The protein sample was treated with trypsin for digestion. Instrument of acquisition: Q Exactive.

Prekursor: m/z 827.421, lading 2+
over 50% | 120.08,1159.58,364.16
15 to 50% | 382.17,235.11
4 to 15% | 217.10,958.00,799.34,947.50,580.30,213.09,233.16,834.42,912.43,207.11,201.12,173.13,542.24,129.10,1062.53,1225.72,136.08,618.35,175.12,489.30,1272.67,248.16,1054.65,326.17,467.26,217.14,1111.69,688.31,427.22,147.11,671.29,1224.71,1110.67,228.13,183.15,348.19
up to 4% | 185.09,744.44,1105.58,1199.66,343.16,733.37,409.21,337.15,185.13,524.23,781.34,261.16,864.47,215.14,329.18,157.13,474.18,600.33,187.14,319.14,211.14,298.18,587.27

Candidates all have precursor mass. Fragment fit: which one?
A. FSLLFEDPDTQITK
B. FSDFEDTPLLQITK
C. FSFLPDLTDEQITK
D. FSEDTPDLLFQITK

Answer: C

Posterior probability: 99%
Identified fragments: 120.08 (immonium F); 129.10 (y1-H2O); 147.11 (y1); 183.15 (internal LP-CO); 185.09 (internal PD-CO); 187.14 (internal LT-CO); 207.11 (a2); 211.14 (internal LP); 213.09 (internal PD); 215.14 (internal LT); 217.10 (b2-H2O); 233.16 (internal FL-CO); 235.11 (b2); 248.16 (y2); 261.16 (internal FL); 326.17 (internal LPD); 348.19 (internal SFL); 364.16 (b3-H2O); 382.17 (b3); 427.22 (internal PDLT); 474.18 (internal TDEQ); 489.30 (y4); 542.24 (internal PDLTD); 580.30 (y10(2+)); 600.33 (y5-H2O); 618.35 (y5); 671.29 (internal PDLTDE); 733.37 (y6); 834.42 (y7); 947.50 (y8); 1062.53 (y9); 1159.58 (y10); 1272.67 (y11)